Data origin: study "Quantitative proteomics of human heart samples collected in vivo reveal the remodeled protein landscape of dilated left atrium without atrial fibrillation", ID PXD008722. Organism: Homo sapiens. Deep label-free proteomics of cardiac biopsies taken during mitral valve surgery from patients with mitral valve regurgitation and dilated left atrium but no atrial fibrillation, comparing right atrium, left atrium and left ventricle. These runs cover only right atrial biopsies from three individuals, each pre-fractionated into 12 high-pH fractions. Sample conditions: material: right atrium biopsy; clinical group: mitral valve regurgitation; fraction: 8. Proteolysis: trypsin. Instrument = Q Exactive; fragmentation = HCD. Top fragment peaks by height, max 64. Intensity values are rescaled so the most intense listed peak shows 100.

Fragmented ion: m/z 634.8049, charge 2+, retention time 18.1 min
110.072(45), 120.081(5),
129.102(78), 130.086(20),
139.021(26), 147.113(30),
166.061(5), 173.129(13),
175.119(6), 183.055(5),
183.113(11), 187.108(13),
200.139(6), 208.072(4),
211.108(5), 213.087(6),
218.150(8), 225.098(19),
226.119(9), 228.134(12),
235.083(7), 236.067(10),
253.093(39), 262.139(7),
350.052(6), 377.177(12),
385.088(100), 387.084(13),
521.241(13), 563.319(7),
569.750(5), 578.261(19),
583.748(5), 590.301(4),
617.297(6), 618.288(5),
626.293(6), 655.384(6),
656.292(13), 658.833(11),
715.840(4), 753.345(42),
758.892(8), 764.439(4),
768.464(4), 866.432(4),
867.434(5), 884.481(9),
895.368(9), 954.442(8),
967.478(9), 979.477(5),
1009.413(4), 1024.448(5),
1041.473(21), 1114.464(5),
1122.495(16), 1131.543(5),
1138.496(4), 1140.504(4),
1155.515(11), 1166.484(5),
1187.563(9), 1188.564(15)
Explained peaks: 147.113 y1 +K; 262.139 y2 +D; 954.442 y7; 1041.473 y8 +S; 521.241 y8 2+; 1155.515 y9 +N; 578.261 y9 2+; 228.134 b2 +LN; 1122.495 b9; 129.102 y1-H2O; 130.086 y1-NH3; 1024.448 y8-NH3; 1138.496 y9-NH3; 569.750 y9-NH3 2+; 211.108 b2-NH3; 200.139 a2; 626.293 p-NH3 2+; 120.081 F immonium
Suggested sequence: LNSGNRW(+31.99)FDK (prob. 85%)
Calculated monoisotopic mass: 1267.5945 Da
Error: +0.6 ppm
Matched intensity: 32%
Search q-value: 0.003
Protein match: Carnitine O-acetyltransferase (CRAT, P43155)
Organism: Homo sapiens
Residues the ladder does not order: G4-F8